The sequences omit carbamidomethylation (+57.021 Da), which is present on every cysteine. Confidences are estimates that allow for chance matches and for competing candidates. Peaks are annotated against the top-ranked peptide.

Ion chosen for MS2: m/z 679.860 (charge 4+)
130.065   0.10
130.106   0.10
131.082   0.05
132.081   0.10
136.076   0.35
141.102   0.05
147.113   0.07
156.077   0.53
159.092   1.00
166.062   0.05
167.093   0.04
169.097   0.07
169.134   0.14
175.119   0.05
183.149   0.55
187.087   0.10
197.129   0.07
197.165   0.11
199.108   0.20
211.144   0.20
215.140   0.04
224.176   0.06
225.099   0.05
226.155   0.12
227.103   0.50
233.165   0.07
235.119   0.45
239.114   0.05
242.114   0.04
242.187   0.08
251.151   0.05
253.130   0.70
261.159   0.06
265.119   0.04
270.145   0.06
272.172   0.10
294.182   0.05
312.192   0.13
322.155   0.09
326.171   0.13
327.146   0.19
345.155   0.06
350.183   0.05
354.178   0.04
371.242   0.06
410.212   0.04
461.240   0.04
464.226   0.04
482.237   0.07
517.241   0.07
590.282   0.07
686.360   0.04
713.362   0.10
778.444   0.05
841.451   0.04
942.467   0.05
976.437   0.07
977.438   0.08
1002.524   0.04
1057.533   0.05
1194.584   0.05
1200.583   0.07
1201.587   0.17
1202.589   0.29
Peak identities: 156.077 -> y1; 253.130 -> y2; 354.178 -> y3; 517.241 -> y4; 713.362 -> y6; 841.451 -> y7; 1057.533 -> y9; 1194.584 -> y10; 242.187 -> b2; 1002.524 -> b9; 235.119 -> y2-H2O; 224.176 -> b2-H2O; 294.182 -> PIT-H2O internal; 312.192 -> PIT internal; 461.240 -> PVYT internal; 482.237 -> HTDK internal; 590.282 -> PITYD internal; 136.076 -> Imm-Y
Top candidate: KIPITYDNGFLFIHTDKPVYTPH, probability 0.90
Modifications: none; Elemental formula: C130H190N30O34; Calculated mass: 2715.4061 Da; Cleavages seen: 10 of 22; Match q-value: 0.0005; From protein: Complement C5 (C5, A0A9L0RMF3)

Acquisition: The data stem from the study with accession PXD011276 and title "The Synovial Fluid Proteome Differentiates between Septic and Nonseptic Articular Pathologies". Origin (species): Equus caballus. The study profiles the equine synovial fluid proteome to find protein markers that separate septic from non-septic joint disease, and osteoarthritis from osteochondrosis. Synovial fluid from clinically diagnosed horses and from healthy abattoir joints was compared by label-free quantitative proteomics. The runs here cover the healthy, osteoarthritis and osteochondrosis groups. Recorded for this sample: material: synovial fluid; health: healthy; collection: post mortem, abattoir; extract: ProteoMiner low-abundance protein enrichment, on-bead tryptic digest. The protease used was trypsin. Data were collected on Q Exactive.